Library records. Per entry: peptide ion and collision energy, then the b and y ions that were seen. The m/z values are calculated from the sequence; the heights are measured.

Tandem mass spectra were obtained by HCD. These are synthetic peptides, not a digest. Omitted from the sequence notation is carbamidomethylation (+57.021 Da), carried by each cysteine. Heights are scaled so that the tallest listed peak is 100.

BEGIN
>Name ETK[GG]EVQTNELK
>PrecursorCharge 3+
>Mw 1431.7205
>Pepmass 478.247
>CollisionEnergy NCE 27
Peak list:
1) 147.11 9 y1
2) 231.10 3 b2
3) 260.20 18 y2
4) 302.67 4 y5^2
5) 351.18 2 b5^2
6) 366.70 4 y6^2
7) 389.24 6 y3
8) 416.23 3 y7^2
9) 473.24 3 b3
10) 503.28 22 y4
11) 601.82 9 y9^2
12) 604.33 100 y5
13) 652.35 6 y10^2
14) 701.35 5 b5
15) 732.39 46 y6
16) 831.46 7 y7
17) 960.50 3 y8
END

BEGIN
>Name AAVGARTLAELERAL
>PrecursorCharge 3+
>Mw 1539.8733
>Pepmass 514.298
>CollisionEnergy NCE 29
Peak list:
1) 132.10 1 y1
2) 143.08 13 b2
3) 242.15 4 b3
4) 301.19 2 y5^2
5) 359.24 2 y3
6) 488.28 8 y4
7) 586.34 2 y10^2
8) 601.37 10 y5
9) 621.86 7 y11^2
10) 627.36 2 b7
11) 650.37 100 y12^2
12) 699.91 77 y13^2
13) 730.41 6 y6
14) 735.43 11 y14^2
15) 740.44 3 b8
16) 801.45 5 y7
17) 811.48 2 b9
18) 940.52 2 b10
END

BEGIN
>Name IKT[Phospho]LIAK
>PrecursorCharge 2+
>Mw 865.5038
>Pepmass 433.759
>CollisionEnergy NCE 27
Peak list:
1) 147.11 66 y1
2) 218.15 69 y2
3) 242.19 67 b2
4) 331.23 19 y3
5) 377.22 100 y6^2
6) 423.20 7 b3
7) 444.32 35 y4
8) 536.28 10 b4
9) 625.33 36 y5
10) 649.37 13 b5
11) 720.41 10 b6
12) 753.43 64 y6
END

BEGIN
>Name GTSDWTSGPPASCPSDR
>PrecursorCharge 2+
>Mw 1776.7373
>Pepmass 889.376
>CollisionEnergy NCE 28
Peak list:
1) 159.08 5 b2
2) 175.12 10 y1
3) 290.15 2 y2
4) 361.14 13 b4
5) 377.18 3 y3
6) 474.23 45 y4
7) 522.23 3 y10^2
8) 547.21 18 b5
9) 565.75 1 y11^2
10) 616.27 4 y12^2
11) 634.26 20 y5
12) 648.26 13 b6
13) 709.31 7 y13^2
14) 721.29 23 y6
15) 735.29 6 b7
16) 792.32 16 b8
17) 889.37 54 b9
18) 986.42 100 b10
19) 1043.46 83 y10
20) 1057.46 3 b11
21) 1130.49 84 y11
22) 1144.49 2 b12
23) 1231.54 61 y12
24) 1304.52 3 b13
25) 1417.62 7 y13
END